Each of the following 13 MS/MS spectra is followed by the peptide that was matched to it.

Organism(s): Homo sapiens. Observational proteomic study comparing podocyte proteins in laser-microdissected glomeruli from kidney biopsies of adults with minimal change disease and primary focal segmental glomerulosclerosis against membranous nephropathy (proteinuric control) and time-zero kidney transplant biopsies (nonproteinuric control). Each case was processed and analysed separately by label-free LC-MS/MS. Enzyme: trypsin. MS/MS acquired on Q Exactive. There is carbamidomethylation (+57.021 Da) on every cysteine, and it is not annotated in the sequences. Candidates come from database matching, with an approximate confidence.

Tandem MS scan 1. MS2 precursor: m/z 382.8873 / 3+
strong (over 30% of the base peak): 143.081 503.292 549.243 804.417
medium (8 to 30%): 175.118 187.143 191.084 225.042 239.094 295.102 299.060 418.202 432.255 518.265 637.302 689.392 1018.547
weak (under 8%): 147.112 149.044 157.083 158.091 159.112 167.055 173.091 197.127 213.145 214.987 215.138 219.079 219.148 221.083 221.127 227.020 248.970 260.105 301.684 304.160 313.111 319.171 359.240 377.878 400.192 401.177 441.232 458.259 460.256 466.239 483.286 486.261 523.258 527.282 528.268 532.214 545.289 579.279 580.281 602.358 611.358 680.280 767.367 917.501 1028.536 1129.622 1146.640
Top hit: KTLDSVAKER
Probability correct: 99%
Formula: C48H87N15O17
Calculated mass: 1145.6404 Da
Precursor mass error: -0.3 ppm
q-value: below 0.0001
Taxon: Homo sapiens
Peak annotations: y1 175.118; y2 304.160; y3 432.255; y4 503.292; y5 602.358; y5^2 301.684; y6 689.392; y7 804.417; y8 917.501; y9 1018.547; b4 458.259; b5 545.289; y1-NH3 158.091; y4-NH3 486.261; b4-NH3 441.232; b5-H2O 527.282; b5-NH3 528.268; precursor 1146.640

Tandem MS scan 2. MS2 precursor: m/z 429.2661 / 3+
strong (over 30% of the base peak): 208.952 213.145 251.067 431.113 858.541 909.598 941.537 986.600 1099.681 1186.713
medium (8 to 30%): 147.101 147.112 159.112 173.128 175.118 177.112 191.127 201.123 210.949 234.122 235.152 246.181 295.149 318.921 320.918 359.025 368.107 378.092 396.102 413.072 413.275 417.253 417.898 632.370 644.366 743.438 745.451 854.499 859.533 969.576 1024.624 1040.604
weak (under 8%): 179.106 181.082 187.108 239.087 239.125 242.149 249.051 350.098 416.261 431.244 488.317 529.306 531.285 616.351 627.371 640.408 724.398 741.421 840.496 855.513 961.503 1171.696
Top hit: VSLQLLRTEVK
Probability correct: 99%
Formula: C57H104N16O17
Calculated mass: 1284.7765 Da
Precursor mass error: -0.1 ppm
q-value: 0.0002
Taxon: Homo sapiens
Peak annotations: y1 147.112; y2 246.181; y5 632.370; y6 745.451; y7 858.541; y8 986.600; y9 1099.681; y10 1186.713; b2 187.108; b9 1040.604; y8-NH3 969.576; a2 159.112

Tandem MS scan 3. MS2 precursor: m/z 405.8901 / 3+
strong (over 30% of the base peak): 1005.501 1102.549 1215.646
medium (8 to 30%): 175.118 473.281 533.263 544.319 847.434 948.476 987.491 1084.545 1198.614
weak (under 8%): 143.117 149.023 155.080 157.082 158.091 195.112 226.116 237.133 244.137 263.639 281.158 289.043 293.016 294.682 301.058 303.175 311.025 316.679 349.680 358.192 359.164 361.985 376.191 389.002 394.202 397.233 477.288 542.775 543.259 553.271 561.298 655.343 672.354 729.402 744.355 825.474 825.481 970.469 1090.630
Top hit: SRDKGQAGLQR
Probability correct: 90%
Formula: C48H86N20O17
Calculated mass: 1214.6480 Da
Precursor mass error: +0.4 ppm
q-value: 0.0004
Peak annotations: y1 175.118; y2 303.175; y4 473.281; y5 544.319; y7 729.402; b2 244.137; b3 359.164; b6 672.354; y1-NH3 158.091; y6-NH3 655.343; b5-H2O^2 263.639; precursor 1215.646

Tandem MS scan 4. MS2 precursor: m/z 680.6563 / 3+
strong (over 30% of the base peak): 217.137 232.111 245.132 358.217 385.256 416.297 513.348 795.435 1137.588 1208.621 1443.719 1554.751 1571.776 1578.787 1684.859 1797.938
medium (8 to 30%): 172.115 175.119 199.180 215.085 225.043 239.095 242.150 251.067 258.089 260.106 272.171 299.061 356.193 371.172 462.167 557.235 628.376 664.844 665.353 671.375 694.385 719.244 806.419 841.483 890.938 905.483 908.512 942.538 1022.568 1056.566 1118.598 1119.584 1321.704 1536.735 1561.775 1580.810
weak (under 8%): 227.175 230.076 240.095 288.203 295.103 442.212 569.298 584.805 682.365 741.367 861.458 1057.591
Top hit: CVSDPCLADNITYDIRK
Probability correct: 99%
Formula: C85H138N24O30S2
Calculated mass: 2038.9452 Da
Precursor mass error: +0.9 ppm
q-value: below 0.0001
Taxon: Homo sapiens
Peak annotations: y3 416.297; y5 694.385; y6 795.435; y7 908.512; y8 1022.568; y9 1137.588; y9^2 569.298; y10 1208.621; y11 1321.704; y12^2 741.367; y13 1578.787; y15^2 890.938; b2 260.106; b4 462.167; b6 719.244; y9-H2O 1119.584; y13-NH3 1561.775; a2 232.111; internal PCL 371.172; internal PCLA 442.212; internal PCLAD 557.235

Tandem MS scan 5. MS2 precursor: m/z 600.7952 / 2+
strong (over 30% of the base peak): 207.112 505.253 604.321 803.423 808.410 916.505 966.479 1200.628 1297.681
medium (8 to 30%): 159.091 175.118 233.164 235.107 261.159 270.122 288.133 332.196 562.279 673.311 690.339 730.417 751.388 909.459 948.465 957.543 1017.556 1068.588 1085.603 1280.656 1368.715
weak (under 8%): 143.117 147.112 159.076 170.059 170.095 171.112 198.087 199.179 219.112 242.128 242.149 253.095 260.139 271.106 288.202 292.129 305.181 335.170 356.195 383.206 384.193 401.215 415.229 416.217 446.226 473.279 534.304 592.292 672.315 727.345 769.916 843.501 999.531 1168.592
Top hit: AYGTGFVGCLR
Probability correct: 99%
Formula: C53H81N15O15S
Calculated mass: 1199.5757 Da
Precursor mass error: +0.1 ppm
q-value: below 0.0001
Taxon: Homo sapiens
Peak annotations: y1 175.118; y2 288.202; y4 505.253; y5 604.321; y6 751.388; y7 808.410; y8 909.459; y9 966.479; b2 235.107; b3 292.129; y8-H2O^2 446.226; y9-H2O 948.465; a2 207.112; internal GT 159.076

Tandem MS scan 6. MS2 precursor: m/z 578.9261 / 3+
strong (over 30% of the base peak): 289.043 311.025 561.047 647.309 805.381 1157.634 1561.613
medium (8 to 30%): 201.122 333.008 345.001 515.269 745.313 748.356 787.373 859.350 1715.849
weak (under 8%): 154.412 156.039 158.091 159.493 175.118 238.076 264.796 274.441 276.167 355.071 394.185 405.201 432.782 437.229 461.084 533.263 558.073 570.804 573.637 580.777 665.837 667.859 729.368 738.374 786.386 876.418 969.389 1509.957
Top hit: EGRGESENAGTNQETR
Probability correct: 99%
Formula: C65H107N25O31
Calculated mass: 1733.7565 Da
Precursor mass error: -0.0 ppm
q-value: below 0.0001
Taxon: Homo sapiens
Peak annotations: y1 175.118; y2 276.167; y3 405.201; y4 533.263; y5 647.309; y6 748.356; y7 805.381; y8 876.418; b7 745.313; b8 859.350; y1-NH3 158.091; y7-H2O 787.373; y7-H2O^2 394.185; b10-H2O 969.389

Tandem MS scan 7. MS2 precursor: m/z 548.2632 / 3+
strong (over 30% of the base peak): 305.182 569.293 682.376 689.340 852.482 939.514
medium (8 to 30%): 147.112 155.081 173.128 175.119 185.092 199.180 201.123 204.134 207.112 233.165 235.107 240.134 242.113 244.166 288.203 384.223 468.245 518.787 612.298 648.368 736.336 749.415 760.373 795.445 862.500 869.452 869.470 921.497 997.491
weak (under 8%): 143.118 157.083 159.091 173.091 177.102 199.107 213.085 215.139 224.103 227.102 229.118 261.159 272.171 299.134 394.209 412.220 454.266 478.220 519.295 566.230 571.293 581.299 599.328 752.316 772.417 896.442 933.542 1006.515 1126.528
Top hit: AHNQDLGFAGSCLPR
Probability correct: 90%
Formula: C69H107N23O22S
Calculated mass: 1641.7682 Da
Precursor mass error: -0.2 ppm
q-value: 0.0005
Taxon: Homo sapiens
Peak annotations: y1 175.119; y2 272.171; y6 689.340; y7 760.373; b5 566.230; b7 736.336

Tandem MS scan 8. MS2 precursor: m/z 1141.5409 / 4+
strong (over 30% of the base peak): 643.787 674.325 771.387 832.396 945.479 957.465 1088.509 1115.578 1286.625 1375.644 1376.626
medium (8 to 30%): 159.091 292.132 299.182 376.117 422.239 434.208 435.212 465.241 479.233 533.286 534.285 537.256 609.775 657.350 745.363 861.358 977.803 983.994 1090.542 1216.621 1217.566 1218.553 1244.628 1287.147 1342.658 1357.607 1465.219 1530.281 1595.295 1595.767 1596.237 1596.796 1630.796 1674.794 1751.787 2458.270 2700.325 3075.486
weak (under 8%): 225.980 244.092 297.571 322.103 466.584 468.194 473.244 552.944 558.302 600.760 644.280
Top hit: RAAPFNNWMESAMEDLQDMFIVHTIEEIEGLISAHDQFK
Probability correct: 90%
Formula: C202H304N52O63S3
Calculated mass: 4562.1345 Da
Precursor mass error: +0.0 ppm
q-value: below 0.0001
Taxon: Homo sapiens
Peak annotations: y3 422.239; y5 674.325; y6 745.363; y7 832.396; y8 945.479; y8^2 473.244; y10 1115.578; y10^2 558.302; y11 1244.628; y17^2 983.994; y22^2 1286.625; y23 2700.325; b3 299.182; b6 657.350; b7 771.387; b8 957.465; b8^2 479.233; b9 1088.509; b10 1217.566; b10-NH3^2 600.760; b11-H2O^2 643.787; b11-NH3^2 644.280; b12-H2O 1357.607; internal QD 244.092; internal MED 376.117; immonium W 159.091

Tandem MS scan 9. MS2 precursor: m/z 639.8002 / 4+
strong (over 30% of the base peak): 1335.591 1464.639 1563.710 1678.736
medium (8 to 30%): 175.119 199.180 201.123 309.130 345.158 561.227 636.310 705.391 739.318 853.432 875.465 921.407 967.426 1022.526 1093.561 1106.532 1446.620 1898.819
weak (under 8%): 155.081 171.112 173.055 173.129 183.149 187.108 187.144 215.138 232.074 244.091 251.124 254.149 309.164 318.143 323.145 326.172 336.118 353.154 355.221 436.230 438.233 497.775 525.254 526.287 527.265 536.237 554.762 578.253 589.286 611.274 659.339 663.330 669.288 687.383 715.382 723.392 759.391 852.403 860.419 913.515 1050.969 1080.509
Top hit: ACLISLGYDVENDRQGEAEFNR
Probability correct: 99%
Formula: C107H166N32O39S
Calculated mass: 2555.1711 Da
Precursor mass error: +0.2 ppm
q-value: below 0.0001
Taxon: Homo sapiens
Peak annotations: y1 175.119; y3 436.230; y5 636.310; y9 1106.532; y11 1335.591; y12 1464.639; y13 1563.710; y14 1678.736; y15^2 921.407; y16 1898.819; b2 232.074; b3 345.158; b7 715.382; y12-H2O 1446.620; b5-H2O 527.265; a7 687.383; internal LG 171.112; internal IS-CO 173.129; internal IS 201.123; internal EN 244.091; internal GYD 336.118

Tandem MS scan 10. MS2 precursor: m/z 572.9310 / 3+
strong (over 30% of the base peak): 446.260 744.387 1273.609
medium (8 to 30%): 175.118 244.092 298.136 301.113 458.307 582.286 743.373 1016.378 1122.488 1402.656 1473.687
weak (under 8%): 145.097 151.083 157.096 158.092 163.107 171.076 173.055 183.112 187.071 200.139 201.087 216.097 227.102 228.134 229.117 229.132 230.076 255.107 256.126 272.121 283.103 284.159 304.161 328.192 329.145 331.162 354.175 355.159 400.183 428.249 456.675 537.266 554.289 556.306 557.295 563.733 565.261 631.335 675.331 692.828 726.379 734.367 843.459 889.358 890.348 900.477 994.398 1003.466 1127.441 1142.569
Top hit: GGEAEGGRPGDSTLEER
Probability correct: 90%
Formula: C67H109N23O30
Calculated mass: 1715.7711 Da
Precursor mass error: +0.1 ppm
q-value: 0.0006
Taxon: Homo sapiens
Peak annotations: y1 175.118; y2 304.161; y6 734.367; y9 1003.466; y12 1273.609; y13 1402.656; y14 1473.687; b3 244.092; y1-NH3 158.092; y13-H2O^2 692.828; a3 216.097

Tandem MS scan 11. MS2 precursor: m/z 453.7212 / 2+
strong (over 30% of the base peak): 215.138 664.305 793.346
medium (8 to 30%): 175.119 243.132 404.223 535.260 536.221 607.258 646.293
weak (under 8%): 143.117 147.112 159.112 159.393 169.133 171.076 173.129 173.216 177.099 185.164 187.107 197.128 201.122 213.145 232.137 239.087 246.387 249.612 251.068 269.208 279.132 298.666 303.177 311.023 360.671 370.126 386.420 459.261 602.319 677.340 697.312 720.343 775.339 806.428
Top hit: LEEMTQR
Probability correct: 99%
Formula: C36H63N11O14S
Calculated mass: 905.4277 Da
Precursor mass error: +0.2 ppm
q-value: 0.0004
Peak annotations: y1 175.119; y2 303.177; y3 404.223; y4 535.260; y5 664.305; y6 793.346; b2 243.132; y5-H2O 646.293; y6-H2O 775.339; a2 215.138

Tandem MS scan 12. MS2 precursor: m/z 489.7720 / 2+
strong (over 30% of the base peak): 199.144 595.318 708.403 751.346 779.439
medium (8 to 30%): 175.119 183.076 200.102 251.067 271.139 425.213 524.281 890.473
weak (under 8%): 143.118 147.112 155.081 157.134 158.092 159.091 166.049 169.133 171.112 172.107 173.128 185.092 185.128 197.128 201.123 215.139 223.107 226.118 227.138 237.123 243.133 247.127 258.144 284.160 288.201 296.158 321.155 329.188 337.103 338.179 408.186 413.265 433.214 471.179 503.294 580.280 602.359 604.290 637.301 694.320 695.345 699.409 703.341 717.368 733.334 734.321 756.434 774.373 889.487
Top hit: AQALAVSYR
Probability correct: 99%
Formula: C43H71N13O13
Calculated mass: 977.5294 Da
Precursor mass error: +0.0 ppm
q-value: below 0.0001
Taxon: Homo sapiens
Peak annotations: y1 175.119; y2 338.179; y3 425.213; y4 524.281; y5 595.318; y6 708.403; y7 779.439; b2 200.102; b3 271.139; y1-NH3 158.092; y2-NH3 321.155; y3-NH3 408.186; y8-H2O 889.487; y8-NH3 890.473; b2-NH3 183.076; a2 172.107; internal AV-CO 143.118; internal AL-CO 157.134; internal AV 171.112; internal AL 185.128; internal AVS 258.144

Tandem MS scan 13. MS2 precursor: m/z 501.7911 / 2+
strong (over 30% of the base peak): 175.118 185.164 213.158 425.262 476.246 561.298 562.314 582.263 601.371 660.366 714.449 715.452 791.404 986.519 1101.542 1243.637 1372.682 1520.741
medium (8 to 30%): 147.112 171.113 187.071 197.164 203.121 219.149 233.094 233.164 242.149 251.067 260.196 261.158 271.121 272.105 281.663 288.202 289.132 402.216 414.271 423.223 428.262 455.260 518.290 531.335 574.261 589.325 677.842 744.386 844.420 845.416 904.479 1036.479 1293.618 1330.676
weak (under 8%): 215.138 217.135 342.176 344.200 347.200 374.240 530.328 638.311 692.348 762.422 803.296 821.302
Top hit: CKIAGVNIK
Probability correct: 99%
Formula: C43H79N13O12S
Calculated mass: 1001.5692 Da
Precursor mass error: -1.5 ppm
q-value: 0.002
Taxon: Homo sapiens
Peak annotations: y1 147.112; y2 260.196; y3 374.240; y5 530.328; y7 714.449; b2 289.132; b3 402.216; b2-H2O 271.121; b2-NH3 272.105